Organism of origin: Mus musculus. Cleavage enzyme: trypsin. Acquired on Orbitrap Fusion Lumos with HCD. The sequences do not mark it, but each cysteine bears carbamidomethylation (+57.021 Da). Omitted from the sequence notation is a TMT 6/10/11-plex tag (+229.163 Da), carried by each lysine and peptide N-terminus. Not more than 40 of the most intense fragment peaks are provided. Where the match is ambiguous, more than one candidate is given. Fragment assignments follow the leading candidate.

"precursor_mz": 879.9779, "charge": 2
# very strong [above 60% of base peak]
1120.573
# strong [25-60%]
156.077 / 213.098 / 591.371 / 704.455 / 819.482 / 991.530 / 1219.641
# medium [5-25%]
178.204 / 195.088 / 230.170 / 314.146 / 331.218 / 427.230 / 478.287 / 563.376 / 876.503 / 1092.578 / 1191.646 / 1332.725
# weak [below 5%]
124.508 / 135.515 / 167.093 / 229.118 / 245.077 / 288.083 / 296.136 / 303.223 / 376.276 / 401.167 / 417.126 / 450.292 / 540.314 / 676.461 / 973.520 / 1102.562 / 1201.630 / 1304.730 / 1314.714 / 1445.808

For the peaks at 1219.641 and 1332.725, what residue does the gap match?
The gap amounts to 113.084; the matching residue is leucine or isoleucine (L/I) at residue mass 113.084.

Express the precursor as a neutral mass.
That works out to 1757.941 Da: (m/z − 1.00728) × 2.

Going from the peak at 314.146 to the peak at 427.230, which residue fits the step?
Delta = 113.084; match: leucine or isoleucine (L/I) (residue mass 113.084).

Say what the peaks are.
156.077,y1
195.088,y2-H2O
213.098,y2
229.118,LD internal
230.170,whole tag
245.077,DE internal
288.083,DGD internal
296.136,y3-H2O
303.223,a1
314.146,y3
331.218,b1
401.167,LDGD internal
417.126,DGDE internal
427.230,y4
450.292,a2
478.287,b2
540.314,y5
563.376,a3
591.371,b3
676.461,a4
704.455,b4
819.482,b5
876.503,b6
973.520,b7-H2O
991.530,b7
1092.578,a8
1102.562,b8-H2O
1120.573,b8
1191.646,a9
1201.630,b9-H2O
1219.641,b9
1304.730,a10
1314.714,b10-H2O
1332.725,b10
1445.808,b11

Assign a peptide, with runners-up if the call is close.
TFLLDGDEVIITGH
Reliability: 99%
Alternatives: none in contention

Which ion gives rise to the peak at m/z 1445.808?
m/z 1445.808 = b11; the first 11 residues (TFLLDGDEVII), charge 1+.

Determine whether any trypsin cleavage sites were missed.
Count: 0.

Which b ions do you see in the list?
b1, b2, b3, b4, b5, b6, b7, b8, b9, b10 and b11.

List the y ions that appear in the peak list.
y1, y2, y3, y4 and y5.